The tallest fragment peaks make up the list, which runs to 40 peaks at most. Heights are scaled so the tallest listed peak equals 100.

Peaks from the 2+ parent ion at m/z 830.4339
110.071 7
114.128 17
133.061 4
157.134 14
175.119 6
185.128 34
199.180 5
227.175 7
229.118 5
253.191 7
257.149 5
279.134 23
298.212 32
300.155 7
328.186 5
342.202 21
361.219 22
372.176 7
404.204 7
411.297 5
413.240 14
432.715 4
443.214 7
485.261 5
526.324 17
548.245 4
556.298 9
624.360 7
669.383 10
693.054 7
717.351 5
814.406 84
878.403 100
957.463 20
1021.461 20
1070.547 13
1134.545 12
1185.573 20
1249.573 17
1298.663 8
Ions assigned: 175.119 is y1 +R | 361.219 is y3 +SV | 878.403 is y8 | 1021.461 is y9 +E[Methyl] | 1134.545 is y10 +L | 1249.573 is y11 +D | 185.128 is b2 +AI | 298.212 is b3 +L | 411.297 is b4 +I | 526.324 is b5 +D | 717.351 is y7-CH4SO | 814.406 is y8-CH4SO | 957.463 is y9-CH4SO | 1070.547 is y10-CH4SO | 1185.573 is y11-CH4SO | 1298.663 is y12-CH4SO | 157.134 is a2 | 199.180 is int(IL-CO) | 227.175 is int(IL) | 229.118 is int(ID) | 257.149 is int(LE[Methyl]) | 342.202 is int(LID) | 372.176 is int(DLE[Methyl]) | 485.261 is int(IDLE[Methyl])
Potential peptides: {"AILIDLE[Methyl]PGTM[Oxidation]DSVR": "low", "AILLDLE[Methyl]P[Oxidation]GTMDSVR": "very low", "AILLDLE[Methyl]PGTM[Oxidation]DSVR": "very low"}
Observed mass: 1658.853 Da

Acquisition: Proteolysis was carried out with trypsin. Instrument of acquisition: Orbitrap Exploris 240.